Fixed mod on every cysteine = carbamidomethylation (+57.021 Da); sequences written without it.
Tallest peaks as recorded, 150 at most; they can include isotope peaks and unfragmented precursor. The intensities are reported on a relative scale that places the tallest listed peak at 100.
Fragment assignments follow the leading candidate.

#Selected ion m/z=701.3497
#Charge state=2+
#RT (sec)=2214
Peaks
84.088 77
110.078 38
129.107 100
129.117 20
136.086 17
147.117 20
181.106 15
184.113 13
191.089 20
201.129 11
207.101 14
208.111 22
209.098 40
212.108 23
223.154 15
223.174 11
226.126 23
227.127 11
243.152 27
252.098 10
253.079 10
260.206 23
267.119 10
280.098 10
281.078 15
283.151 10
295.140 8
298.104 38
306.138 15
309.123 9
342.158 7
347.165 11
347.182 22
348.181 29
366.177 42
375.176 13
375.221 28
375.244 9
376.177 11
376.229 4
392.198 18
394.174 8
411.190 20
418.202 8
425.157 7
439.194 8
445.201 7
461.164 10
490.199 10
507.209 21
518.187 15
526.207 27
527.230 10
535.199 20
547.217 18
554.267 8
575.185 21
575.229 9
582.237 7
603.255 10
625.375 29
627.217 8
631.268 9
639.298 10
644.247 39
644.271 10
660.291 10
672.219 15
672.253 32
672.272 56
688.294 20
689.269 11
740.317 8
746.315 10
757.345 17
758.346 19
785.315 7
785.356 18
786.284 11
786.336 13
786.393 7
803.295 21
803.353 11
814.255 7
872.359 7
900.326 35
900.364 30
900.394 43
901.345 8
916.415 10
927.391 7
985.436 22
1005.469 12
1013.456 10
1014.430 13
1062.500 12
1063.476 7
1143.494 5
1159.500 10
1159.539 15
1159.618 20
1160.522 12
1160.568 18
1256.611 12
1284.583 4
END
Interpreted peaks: 147.117 = y1 +K; 260.206 = y2 +L; 375.221 = y3 +D; 625.375 = y5 +HI; 1005.469 = y8 +GYC; 1062.500 = y9 +G; 1159.539 = y10 +P; 243.152 = b2 +KN; 1256.611 = y11-NH3; 226.126 = b2-NH3; 376.229 = y3 isotope
Candidate: KNPGGYCHIDLK (0.90)
Calculated mass: 1400.6871 Da | Error: -1.6 ppm | Share of listed intensity explained: 11% | Bonds covered: 7 of 11 | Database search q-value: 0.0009 | Observed mass: 1400.685 Da | Order taken from the database: K1-N2, G5-C7, H8-I9

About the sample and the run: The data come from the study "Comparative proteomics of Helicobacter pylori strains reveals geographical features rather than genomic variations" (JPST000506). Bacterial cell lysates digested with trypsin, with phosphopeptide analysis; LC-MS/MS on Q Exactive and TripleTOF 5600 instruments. Conditions of this sample: organism: Helicobacter pylori. Peptides were generated by digestion with trypsin.